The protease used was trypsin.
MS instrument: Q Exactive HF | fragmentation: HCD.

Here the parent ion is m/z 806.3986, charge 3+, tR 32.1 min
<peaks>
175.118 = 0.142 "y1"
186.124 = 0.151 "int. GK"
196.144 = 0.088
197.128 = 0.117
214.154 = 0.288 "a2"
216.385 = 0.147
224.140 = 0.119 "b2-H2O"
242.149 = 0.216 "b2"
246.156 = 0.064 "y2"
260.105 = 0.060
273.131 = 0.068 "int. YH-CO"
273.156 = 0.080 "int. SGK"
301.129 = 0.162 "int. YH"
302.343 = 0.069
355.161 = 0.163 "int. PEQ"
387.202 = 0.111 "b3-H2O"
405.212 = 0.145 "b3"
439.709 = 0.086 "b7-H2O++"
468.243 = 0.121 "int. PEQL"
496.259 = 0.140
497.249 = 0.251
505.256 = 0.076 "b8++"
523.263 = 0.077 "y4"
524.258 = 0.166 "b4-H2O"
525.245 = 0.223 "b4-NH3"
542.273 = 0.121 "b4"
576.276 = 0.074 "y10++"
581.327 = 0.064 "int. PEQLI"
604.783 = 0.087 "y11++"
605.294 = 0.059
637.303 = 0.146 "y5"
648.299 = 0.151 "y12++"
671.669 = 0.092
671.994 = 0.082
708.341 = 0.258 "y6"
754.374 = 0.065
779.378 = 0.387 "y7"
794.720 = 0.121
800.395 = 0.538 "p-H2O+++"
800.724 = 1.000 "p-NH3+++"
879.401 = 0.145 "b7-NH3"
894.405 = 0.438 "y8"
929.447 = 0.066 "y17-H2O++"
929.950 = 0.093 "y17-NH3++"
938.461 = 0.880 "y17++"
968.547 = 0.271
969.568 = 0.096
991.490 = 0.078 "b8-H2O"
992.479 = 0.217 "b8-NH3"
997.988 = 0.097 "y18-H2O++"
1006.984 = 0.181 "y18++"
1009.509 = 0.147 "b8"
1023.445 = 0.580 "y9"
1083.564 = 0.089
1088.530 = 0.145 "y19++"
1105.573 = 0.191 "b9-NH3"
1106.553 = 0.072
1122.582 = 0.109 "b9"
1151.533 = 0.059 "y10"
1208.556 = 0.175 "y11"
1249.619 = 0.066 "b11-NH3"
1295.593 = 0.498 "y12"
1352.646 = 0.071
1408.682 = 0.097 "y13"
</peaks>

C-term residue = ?
Arginine, i.e. R.

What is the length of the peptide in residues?
Residues: 21.

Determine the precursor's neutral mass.
2416.174 Da, the result of (m/z minus 1.00728) times 3.

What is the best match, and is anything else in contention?
QLYHPEQLISGKEDAANNYAR
Conf.: 99%